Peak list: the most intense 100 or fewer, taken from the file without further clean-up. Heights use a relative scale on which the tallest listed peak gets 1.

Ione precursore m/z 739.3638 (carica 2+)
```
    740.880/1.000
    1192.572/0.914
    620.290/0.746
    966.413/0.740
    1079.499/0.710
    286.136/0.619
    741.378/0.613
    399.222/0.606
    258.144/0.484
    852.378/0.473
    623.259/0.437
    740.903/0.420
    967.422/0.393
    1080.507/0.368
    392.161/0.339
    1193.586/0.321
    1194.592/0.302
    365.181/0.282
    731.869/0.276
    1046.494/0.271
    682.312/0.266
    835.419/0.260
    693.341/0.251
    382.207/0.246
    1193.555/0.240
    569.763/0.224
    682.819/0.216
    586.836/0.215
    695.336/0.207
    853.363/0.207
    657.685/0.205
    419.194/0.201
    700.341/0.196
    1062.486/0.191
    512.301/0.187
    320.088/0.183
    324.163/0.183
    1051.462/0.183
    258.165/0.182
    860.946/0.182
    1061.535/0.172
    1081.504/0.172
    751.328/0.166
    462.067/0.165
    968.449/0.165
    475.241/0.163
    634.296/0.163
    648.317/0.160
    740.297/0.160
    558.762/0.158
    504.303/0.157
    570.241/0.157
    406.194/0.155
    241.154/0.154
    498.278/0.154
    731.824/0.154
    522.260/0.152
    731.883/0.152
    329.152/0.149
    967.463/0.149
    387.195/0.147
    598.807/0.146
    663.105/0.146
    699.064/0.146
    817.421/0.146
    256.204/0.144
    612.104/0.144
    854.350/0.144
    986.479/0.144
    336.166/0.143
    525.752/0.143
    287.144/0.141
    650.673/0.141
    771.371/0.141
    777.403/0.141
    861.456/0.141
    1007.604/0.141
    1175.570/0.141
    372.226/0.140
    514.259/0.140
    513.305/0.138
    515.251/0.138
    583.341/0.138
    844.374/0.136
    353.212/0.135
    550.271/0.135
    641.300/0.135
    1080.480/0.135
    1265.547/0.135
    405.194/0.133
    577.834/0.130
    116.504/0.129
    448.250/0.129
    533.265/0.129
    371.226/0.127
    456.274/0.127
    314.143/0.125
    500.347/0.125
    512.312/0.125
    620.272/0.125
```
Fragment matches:
405.194: y3 +EEK
533.265: y4 +Q
620.290: y5 +S
751.328: y6 +M
852.378: y7 +T
966.413: y8 +N
1079.499: y9 +L
1192.572: y10 +L
286.136: b2 +(cam)-DL
399.222: b3 +L
512.312: b4 +L
387.195: y3-H2O
515.251: y4-H2O
1062.486: y9-NH3
1175.570: y10-NH3
258.144: a2
371.226: a3
967.422: y8 isotope
1080.507: y9 isotope
1081.504: y9 2nd isotope
Proposed sequence: (cam)-DLLLNTMSQEEK - 0.70

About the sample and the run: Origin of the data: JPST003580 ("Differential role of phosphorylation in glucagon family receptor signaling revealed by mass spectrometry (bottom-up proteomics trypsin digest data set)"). Organism of origin: Homo sapiens. Protease used: trypsin.